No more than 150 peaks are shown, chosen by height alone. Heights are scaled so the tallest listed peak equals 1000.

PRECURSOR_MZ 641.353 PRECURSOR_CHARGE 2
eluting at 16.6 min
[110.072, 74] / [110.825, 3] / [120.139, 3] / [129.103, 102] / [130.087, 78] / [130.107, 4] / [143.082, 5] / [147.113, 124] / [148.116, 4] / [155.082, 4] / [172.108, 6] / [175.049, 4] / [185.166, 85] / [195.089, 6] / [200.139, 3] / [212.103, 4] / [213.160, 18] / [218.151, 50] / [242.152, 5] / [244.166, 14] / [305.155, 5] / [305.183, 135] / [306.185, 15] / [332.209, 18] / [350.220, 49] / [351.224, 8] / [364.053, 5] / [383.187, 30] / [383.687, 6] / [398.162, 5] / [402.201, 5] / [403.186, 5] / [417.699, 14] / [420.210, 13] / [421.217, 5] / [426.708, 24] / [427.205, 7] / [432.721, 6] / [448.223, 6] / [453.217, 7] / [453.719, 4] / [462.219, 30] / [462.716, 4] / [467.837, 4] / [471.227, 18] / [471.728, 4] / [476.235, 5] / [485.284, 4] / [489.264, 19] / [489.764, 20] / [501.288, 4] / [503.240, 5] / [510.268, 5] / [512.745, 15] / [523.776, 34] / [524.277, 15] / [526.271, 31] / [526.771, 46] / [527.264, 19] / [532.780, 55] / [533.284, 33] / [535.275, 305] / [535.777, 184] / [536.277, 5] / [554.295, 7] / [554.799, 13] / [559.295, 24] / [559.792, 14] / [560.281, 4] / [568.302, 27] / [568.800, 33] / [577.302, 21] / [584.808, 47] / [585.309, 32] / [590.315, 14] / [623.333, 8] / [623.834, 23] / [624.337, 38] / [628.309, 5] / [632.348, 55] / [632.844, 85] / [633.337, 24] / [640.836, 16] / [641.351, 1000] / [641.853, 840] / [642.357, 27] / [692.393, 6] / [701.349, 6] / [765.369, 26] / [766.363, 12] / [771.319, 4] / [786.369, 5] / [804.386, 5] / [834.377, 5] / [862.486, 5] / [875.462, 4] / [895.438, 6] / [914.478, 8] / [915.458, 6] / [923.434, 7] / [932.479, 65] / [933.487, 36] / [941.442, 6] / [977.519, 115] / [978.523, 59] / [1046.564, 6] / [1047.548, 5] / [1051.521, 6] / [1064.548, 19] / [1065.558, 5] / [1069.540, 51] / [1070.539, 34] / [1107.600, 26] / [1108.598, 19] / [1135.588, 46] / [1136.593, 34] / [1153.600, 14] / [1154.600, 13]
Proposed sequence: LVHGREGLDSAK [0.99]
Calculated monoisotopic mass: 1280.6837 Da | From protein: Tyrosine--tRNA ligase, mitochondrial (YARS2, Q9Y2Z4) | Precursor neutral mass: 1280.691 Da | Residues the ladder does not order: R5-E6, G7-L8
Marked peaks: y1 (147.113) | y2 (218.151) | y3 (305.183) | y4 (420.210) | y6 (590.315) | y8 (875.462) | y9 (932.479) | y10 (1069.540) | y10^2 (535.275) | y11^2 (584.808) | b2 (213.160) | b3 (350.220) | b8 (862.486) | b9 (977.519) | b9^2 (489.264) | b10 (1064.548) | b10^2 (532.780) | b11 (1135.588) | b11^2 (568.302) | y1-18 (129.103) | y1-17 (130.087) | y2-18 (200.139) | y4-18 (402.201) | y4-17 (403.186) | y7-18 (701.349) | y9-18 (914.478) | y9-17 (915.458) | y10-18^2 (526.271) | b3-18 (332.209) | b10-18^2 (523.776) | b11-18^2 (559.295) | a2 (185.166) | a11 (1107.600) | parent-18^2 (632.348) | parent-17^2 (632.844) | parent^2 (641.351) | int. HG (195.089) | immonium H (110.072) | y1-18 M+1 (130.107) | y1 M+1 (148.116) | y3 M+1 (306.185) | b3 M+1 (351.224) | y4 M+1 (421.217) | b9^2 M+1 (489.764) | b10-18^2 M+1 (524.277) | b10^2 M+1 (533.284) | y10^2 M+1 (535.777) | y10^2 M+2 (536.277) | b11-18^2 M+1 (559.792) | b11^2 M+1 (568.800) | y11^2 M+1 (585.309) | parent^2 M+1 (641.853) | parent^2 M+2 (642.357) | y9 M+1 (933.487) | b9 M+1 (978.523) | b10 M+1 (1065.558) | y10 M+1 (1070.539) | a11 M+1 (1108.598) | b11 M+1 (1136.593)

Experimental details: Organism of origin: Homo sapiens. Sample details: method: Q Exactive, LC-MS/MS. Proteolysis: trypsin. Spectra were acquired by HCD fragmentation.